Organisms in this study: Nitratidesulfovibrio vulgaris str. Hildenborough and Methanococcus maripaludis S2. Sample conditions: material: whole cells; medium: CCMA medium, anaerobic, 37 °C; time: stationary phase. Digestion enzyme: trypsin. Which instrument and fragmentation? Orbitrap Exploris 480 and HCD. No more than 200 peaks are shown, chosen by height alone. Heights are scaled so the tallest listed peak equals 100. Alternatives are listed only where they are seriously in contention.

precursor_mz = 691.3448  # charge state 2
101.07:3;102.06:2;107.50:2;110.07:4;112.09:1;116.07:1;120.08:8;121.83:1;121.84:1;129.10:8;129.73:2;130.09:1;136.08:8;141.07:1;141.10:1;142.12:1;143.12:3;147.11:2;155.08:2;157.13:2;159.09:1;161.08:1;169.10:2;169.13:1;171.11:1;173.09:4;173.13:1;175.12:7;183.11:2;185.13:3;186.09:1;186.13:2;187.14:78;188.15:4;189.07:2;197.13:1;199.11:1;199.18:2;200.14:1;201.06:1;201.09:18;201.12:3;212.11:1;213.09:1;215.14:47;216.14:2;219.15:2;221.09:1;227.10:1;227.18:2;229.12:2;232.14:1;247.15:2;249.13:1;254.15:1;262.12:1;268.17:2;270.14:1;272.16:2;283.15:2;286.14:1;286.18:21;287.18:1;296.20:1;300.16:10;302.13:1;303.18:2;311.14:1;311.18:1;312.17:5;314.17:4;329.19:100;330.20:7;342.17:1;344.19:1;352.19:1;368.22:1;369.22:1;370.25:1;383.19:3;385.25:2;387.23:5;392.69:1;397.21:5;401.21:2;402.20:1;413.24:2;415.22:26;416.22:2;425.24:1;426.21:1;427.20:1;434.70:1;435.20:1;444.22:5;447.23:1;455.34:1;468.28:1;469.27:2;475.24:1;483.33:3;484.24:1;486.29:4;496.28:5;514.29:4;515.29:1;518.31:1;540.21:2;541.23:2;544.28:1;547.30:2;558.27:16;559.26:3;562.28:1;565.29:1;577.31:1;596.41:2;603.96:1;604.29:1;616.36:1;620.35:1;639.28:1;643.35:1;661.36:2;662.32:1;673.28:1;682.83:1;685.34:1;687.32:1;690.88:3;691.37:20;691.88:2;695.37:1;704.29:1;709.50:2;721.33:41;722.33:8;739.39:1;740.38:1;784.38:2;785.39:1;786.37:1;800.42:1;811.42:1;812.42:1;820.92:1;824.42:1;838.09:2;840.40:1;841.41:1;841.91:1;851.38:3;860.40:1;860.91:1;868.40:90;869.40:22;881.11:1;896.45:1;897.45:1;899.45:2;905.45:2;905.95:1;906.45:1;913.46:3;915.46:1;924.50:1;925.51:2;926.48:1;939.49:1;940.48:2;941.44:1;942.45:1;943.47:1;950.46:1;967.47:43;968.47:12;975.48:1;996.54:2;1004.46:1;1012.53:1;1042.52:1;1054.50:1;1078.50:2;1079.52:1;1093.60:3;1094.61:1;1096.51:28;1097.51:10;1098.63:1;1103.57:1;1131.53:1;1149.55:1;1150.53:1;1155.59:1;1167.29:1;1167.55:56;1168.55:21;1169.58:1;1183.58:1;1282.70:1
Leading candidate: TLAEVFYNDPGR [0.99]
Modifications: none; Elemental formula: C62H92N16O20; Calculated monoisotopic mass: 1380.6674 Da; Precursor error: +5.5 ppm; Bond coverage: 10 of 11; From protein: Methyl-accepting chemotaxis protein (DVU_1869, Q72AX1); Protein positions: 405-416; Organism: Nitratidesulfovibrio vulgaris; Measured neutral mass: 1380.675 Da; Order taken from the database: T1-L2
Fragment annotation: Imm-E 102.06; Imm-R-NH3 112.09; Imm-F 120.08; Imm-Y 136.08; PG internal 155.08; LA-CO internal 157.13; AE-CO internal 173.09; y1 175.12; LA internal 185.13; a2 187.14; a2 M+1 188.15; b2-H2O 197.13; AE internal 201.09; EV-CO internal 201.12; DP internal 213.09; b2 215.14; b2 M+1 216.14; VF-CO internal 219.15; EV internal 229.12; y2 232.14; VF internal 247.15; b3-H2O 268.17; FY-CO internal 283.15; b3 286.18; b3 M+1 287.18; AEV internal 300.16; FY internal 311.14; y3-H2O 311.18; y3-NH3 312.17; LAE internal 314.17; y3 329.19; y3 M+1 330.20; a4 387.23; b4-H2O 397.21; LAEV internal 413.24; b4 415.22; b4 M+1 416.22; y4-H2O 426.21; y4-NH3 427.20; y7^2 434.70; y7^2 M+1 435.20; y4 444.22; AEVF internal 447.23; y8-H2O^2 475.24; a5 486.29; b5-H2O 496.28; b5 514.29; b5 M+1 515.29; FYND internal 540.21; y5 558.27; b6-H2O 643.35; b6 661.36; precursor-NH3^2 682.83; y6 721.33; y6 M+1 722.33; b7 824.42; y7 868.40; y7 M+1 869.40; y8 967.47; y8 M+1 968.47; y9-H2O 1078.50; y9 1096.51; y9 M+1 1097.51; y10-H2O 1149.55; y10 1167.55; y10 M+1 1168.55